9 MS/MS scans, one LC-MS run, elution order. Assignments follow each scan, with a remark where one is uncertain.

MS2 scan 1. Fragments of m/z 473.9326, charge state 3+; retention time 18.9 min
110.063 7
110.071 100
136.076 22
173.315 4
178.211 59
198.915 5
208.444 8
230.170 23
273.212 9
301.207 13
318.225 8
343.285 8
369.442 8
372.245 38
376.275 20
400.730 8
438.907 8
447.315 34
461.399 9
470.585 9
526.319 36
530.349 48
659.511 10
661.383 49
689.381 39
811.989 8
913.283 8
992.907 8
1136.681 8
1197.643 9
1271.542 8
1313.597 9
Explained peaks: 376.275 is y1 | 447.315 is y2 | 301.207 is b1 | 372.245 is b2 | 526.319 is b4 | 689.381 is b5 | 530.349 is y3-CH4SO | 273.212 is a1 | 661.383 is a5 | 110.071 is imm. H | 136.076 is imm. Y | 230.170 is whole tag
Suggested sequence: (tmt)-AAPGYHM(ox)AK(tmt)
Match confidence: confident, 99%
Molecular formula: C58[13C]8H104N14[15N]2O16S; Explained intensity: 68%; Cleavages seen: 6 of 8

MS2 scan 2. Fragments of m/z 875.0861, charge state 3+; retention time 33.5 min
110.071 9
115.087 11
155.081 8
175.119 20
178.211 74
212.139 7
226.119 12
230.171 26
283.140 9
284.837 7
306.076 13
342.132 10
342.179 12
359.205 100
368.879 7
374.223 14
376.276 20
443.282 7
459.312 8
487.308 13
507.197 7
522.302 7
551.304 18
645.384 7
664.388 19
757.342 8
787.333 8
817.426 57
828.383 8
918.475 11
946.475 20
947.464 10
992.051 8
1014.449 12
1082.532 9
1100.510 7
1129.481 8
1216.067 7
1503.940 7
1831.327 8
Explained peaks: 175.119 is y1 | 359.205 is y3 | 757.342 is y7 | 828.383 is y8 | 1014.449 is y10 | 374.223 is b2 | 487.308 is b3 | 645.384 is b5 | 817.426 is b7 | 946.475 is b8 | 342.179 is y3-NH3 | 1082.532 is b10-H2O | 459.312 is a3 | 918.475 is a8 | 155.081 is int(PG) | 226.119 is int(PQ) | 283.140 is int(GPQ) | 342.132 is int(DEP) | 230.171 is whole tag
Suggested sequence: (tmt)-SGIGTGDEPGPQGLNGEAGPEDPSR
Match confidence: probable, 90%
Molecular formula: C105[13C]4H172N31[15N]O43; Explained intensity: 58%; Cleavages seen: 10 of 24; From protein: Protein phosphatase 1G (Ppm1g, Q61074)

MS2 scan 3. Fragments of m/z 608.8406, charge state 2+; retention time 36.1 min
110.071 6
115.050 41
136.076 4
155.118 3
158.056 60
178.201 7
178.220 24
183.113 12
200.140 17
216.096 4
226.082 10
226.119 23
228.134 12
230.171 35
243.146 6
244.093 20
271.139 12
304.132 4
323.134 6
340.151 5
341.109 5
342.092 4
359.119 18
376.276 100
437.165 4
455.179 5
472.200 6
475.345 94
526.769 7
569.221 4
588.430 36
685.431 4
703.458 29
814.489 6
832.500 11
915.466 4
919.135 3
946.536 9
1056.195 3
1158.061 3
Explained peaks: 376.276 is y1 | 946.536 is y6 | 230.171 is whole tag
Suggested sequence: (ac)-DLIGEDRK(tmt)
Match confidence: probable, 90%
Molecular formula: C49[13C]4H90N13[15N]O18; Explained intensity: 22%; Cleavages seen: 2 of 7; From protein: Sodium/potassium/calcium exchanger 3 (Slc24a3, Q99PD7)

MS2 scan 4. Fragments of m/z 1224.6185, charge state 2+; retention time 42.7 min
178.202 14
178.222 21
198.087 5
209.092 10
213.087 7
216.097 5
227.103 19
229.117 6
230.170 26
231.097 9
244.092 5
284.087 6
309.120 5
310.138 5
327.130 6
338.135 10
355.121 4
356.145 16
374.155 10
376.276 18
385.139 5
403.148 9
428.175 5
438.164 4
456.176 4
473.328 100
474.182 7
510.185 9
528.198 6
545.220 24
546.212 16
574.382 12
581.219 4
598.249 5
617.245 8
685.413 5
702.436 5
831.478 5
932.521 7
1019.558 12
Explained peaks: 376.276 is y1 | 473.328 is y2 | 574.382 is y3 | 702.436 is y4 | 831.478 is y5 | 932.521 is y6 | 1019.558 is y7 | 374.155 is b3 | 545.220 is b5 | 685.413 is y4-NH3 | 227.103 is b2-H2O | 356.145 is b3-H2O | 528.198 is b5-NH3 | 598.249 is b6-H2O | 198.087 is int(SQ-H2O) | 213.087 is int(TE-H2O) | 216.097 is int(SQ) | 229.117 is int(VE) | 231.097 is int(TE) | 244.092 is int(EN) | 230.170 is whole tag
Suggested sequence: (ac)-TTENGAVELGSQSLSTEQTPK(tmt)
Match confidence: probable, 90%
Molecular formula: C99[13C]4H171N26[15N]O41; Explained intensity: 67%; Cleavages seen: 9 of 20; From protein: Myosin light chain kinase 2, skeletal/cardiac muscle (Mylk2, Q8VCR8)

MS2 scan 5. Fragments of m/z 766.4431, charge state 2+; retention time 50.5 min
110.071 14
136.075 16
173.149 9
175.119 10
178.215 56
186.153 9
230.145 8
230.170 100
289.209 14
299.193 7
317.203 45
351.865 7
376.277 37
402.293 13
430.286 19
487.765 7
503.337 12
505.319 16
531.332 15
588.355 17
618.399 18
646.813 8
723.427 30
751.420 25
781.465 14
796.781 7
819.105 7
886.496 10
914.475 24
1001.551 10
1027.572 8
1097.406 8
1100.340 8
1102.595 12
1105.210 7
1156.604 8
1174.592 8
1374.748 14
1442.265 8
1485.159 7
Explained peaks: 376.277 is y1 | 505.319 is y2 | 618.399 is y3 | 781.465 is y4 | 1001.551 is y6 | 1102.595 is y7 | 317.203 is b1 | 430.286 is b2 | 531.332 is b3 | 588.355 is b4 | 751.420 is b5 | 914.475 is b6 | 1027.572 is b7 | 1156.604 is b8 | 289.209 is a1 | 402.293 is a2 | 503.337 is a3 | 723.427 is a5 | 136.075 is imm. Y | 230.170 is whole tag
Suggested sequence: (tmt)-SITGYYLEK(tmt)
Match confidence: confident, 99%
Molecular formula: C66[13C]8H116N12[15N]2O20; Explained intensity: 67%; Cleavages seen: 8 of 8; From protein: Titin (Ttn, A2ASS6)

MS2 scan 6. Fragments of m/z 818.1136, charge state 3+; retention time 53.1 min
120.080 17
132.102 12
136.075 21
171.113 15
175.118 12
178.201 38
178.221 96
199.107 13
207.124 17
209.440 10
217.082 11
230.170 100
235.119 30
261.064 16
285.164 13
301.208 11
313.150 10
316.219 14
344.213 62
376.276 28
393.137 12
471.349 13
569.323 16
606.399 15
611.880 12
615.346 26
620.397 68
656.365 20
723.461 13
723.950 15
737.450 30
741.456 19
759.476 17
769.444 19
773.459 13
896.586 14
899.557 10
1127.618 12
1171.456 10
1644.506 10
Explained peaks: 132.102 is y1 | 344.213 is b1 | 569.323 is b3 | 656.365 is b4 | 769.444 is b5 | 620.397 is b7^2 | 737.450 is b9^2 | 171.113 is y2-H2O | 611.880 is b7-NH3^2 | 316.219 is a1 | 313.150 is int(PQS) | 136.075 is imm. Y | 230.170 is whole tag
Suggested sequence: (tmt)-NPQSILK(tmt)PHAPTYNDEGL
Match confidence: probable, 90%
Molecular formula: C104[13C]8H176N26[15N]2O33; Explained intensity: 44%; Cleavages seen: 7 of 17; From protein: Ubiquinol-cytochrome c reductase complex assembly factor 1 (Uqcc1, Q9CWU6)

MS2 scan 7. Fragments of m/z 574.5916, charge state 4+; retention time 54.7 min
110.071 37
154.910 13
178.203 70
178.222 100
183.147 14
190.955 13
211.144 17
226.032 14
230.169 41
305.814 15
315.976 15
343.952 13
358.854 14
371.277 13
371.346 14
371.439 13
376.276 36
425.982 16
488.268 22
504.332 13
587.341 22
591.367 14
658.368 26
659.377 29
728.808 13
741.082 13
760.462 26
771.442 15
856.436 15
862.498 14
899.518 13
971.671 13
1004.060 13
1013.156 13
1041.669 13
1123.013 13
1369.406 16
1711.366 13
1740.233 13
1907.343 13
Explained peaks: 376.276 is y1 | 504.332 is y2 | 591.367 is y3 | 488.268 is b3 | 587.341 is b4 | 658.368 is b5 | 771.442 is b6 | 899.518 is b7 | 230.169 is whole tag
Suggested sequence: (tmt)-GSNVALQPLVTQVPASQK(tmt)
Match confidence: probable, 90%
Molecular formula: C96[13C]8H177N25[15N]2O30; Explained intensity: 25%; Cleavages seen: 8 of 17; From protein: Nascent polypeptide-associated complex subunit alpha, muscle-specific form (Naca, P70670)

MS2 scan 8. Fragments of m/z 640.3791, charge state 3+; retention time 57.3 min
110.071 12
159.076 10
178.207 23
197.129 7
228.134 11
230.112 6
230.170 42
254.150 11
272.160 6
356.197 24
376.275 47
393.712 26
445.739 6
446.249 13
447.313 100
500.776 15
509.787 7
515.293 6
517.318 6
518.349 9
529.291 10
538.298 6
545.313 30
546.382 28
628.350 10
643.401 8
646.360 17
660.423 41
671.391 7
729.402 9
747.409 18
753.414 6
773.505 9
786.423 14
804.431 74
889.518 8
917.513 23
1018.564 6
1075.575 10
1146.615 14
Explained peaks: 376.275 is y1 | 447.313 is y2 | 546.382 is y3 | 660.423 is y4 | 773.505 is y5 | 446.249 is b2 | 545.313 is b3 | 646.360 is b4 | 747.409 is b5 | 804.431 is b6 | 917.513 is b7 | 1018.564 is b8 | 1075.575 is b9 | 1146.615 is b10 | 643.401 is y4-NH3 | 628.350 is b4-H2O | 729.402 is b5-H2O | 786.423 is b6-H2O | 517.318 is a3 | 889.518 is a7 | 159.076 is int(TG) | 228.134 is int(LN) | 230.112 is int(TGA) | 254.150 is int(TGL-H2O) | 272.160 is int(TGL) | 230.170 is whole tag
Suggested sequence: (tmt)-DTVTTGLTGALNVAK(tmt)
Match confidence: possible, 50%
Close rivals: (tmt)-DTVTTGLTGAINVAK(tmt) - possible, 50%

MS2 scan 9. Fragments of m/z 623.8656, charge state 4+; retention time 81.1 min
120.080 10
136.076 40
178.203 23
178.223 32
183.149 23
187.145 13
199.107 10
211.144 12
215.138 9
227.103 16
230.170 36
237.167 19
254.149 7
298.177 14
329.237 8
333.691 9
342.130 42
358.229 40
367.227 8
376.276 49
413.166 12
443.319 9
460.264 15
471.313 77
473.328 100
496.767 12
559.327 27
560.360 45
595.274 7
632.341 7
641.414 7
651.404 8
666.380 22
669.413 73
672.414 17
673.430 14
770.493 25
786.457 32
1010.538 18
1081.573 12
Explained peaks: 376.276 is y1 | 473.328 is y2 | 237.167 is y2^2 | 560.360 is y3 | 770.493 is y5 | 358.229 is b1 | 471.313 is b2 | 669.413 is b4 | 1010.538 is b7 | 1081.573 is b8 | 651.404 is b4-H2O | 443.319 is a2 | 641.414 is a4 | 183.149 is int(IP-CO) | 187.145 is int(TI-CO) | 199.107 is int(PT) | 211.144 is int(IP) | 215.138 is int(TI) | 227.103 is int(PE) | 298.177 is int(SPL) | 342.130 is int(PED) | 413.166 is int(PEDA) | 230.170 is whole tag
Suggested sequence: (tmt)-QIPTPEDAVTILAGSPLSPK(tmt)
Match confidence: probable, 90%
Molecular formula: C107[13C]8H192N24[15N]2O34; Explained intensity: 70%; Cleavages seen: 9 of 19; From protein: Nascent polypeptide-associated complex subunit alpha, muscle-specific form (Naca, P70670)

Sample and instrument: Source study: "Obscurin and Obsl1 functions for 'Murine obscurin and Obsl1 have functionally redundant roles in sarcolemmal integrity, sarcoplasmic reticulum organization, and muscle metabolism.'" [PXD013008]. The specimen is from Mus musculus. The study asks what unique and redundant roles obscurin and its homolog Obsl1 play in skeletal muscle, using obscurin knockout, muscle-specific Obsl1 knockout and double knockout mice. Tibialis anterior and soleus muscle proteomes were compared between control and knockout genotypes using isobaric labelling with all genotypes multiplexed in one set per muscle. Sample conditions: run type: fraction series; material: tibialis anterior muscle. Proteins were cut into peptides with trypsin. The fragmentation method was HCD, and the measurements were made on LTQ Orbitrap Elite.